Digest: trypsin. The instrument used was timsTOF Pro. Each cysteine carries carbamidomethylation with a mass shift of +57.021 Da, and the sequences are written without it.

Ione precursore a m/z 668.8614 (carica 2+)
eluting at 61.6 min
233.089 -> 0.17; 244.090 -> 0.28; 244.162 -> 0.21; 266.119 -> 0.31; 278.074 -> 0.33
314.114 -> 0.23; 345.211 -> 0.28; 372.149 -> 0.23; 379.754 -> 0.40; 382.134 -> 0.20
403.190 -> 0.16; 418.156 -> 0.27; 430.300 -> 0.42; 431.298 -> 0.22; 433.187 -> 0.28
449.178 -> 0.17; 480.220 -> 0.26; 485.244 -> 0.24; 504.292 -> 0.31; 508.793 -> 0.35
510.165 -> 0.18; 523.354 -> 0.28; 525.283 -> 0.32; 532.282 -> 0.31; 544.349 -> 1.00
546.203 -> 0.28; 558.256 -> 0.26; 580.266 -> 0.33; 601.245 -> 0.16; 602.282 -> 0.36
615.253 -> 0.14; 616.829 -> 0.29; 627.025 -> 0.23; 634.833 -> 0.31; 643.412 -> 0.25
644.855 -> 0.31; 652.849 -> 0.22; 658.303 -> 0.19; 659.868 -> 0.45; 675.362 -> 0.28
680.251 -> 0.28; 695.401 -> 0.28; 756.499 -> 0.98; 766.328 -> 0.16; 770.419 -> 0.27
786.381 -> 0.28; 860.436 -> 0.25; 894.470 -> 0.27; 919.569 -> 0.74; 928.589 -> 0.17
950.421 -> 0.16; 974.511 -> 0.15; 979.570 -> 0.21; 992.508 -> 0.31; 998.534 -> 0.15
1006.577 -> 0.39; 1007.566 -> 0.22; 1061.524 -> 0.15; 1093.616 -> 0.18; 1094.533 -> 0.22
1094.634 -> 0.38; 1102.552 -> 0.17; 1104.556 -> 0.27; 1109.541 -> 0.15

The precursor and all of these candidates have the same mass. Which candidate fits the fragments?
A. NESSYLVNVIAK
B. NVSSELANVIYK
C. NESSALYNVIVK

The answer is A. Ion types: b and y; matched: 9 for A, 0 for B and 6 for C.

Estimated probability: 99%
Matched peaks: {"y5": 544.35, "y7": 756.50, "y8": 919.57, "y4": 430.30, "y9": 1006.58, "b2": 244.09, "b4": 418.16, "y6": 643.41, "y10": 1093.62, "b10-NH3": 1102.55}